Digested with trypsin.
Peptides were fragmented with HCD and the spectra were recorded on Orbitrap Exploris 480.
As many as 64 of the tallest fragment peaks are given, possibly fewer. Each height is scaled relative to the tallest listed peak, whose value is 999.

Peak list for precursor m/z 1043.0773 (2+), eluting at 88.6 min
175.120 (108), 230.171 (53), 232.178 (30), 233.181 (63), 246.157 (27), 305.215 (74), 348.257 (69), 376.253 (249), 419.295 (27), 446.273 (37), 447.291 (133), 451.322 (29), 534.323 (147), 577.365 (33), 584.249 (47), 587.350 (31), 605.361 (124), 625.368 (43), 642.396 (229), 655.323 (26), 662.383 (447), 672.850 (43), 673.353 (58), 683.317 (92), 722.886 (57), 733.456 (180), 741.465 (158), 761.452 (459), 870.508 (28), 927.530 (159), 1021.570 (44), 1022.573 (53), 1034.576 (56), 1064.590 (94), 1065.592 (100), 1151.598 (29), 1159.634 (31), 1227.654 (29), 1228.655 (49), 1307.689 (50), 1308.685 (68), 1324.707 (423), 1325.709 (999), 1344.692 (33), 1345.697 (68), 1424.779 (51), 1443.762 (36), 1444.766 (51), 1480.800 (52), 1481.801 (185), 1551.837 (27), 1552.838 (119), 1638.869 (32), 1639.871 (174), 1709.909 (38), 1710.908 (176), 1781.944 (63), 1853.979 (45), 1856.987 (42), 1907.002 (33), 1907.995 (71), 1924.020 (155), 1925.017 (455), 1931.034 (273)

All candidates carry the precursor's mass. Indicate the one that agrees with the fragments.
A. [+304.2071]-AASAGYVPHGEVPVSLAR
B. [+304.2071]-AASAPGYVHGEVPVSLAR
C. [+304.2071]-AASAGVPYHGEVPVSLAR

C, sequence [+304.2071]-AASAGVPYHGEVPVSLAR. The counts of b and y ions that match are 22 for A, 21 for B and 25 for C.

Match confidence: 99%
Matched peaks: 175.12 [y1] | 246.16 [y2] | 305.22 [tag ion] | 348.26 [a1] | 376.25 [b1] | 419.30 [a2] | 446.27 [y4] | 447.29 [b2] | 534.32 [b3] | 577.37 [a4] | 584.25 [internal PYHGE] | 587.35 [b4-H2O] | 605.36 [b4] | 625.37 [y6-NH3] | 642.40 [y6] | 662.38 [b5] | 672.85 [b11²⁺] | 673.35 [b11²⁺ iso1] | 683.32 [internal PYHGEV] | 733.46 [a6] | 741.47 [y7] | 761.45 [b6] | 870.51 [y8] | 927.53 [y9] | 1021.57 [b8] | 1022.57 [b8 iso1] | 1064.59 [y10] | 1065.59 [y10 iso1] | 1227.65 [y11] | 1307.69 [y12-NH3] | 1308.69 [y12-NH3 iso1] | 1324.71 [y12] | 1344.69 [b11] | 1443.76 [b12] | 1444.77 [b12 iso1] | 1480.80 [y14] | 1551.84 [y15] | 1638.87 [y16] | 1639.87 [b14] | 1709.91 [y17]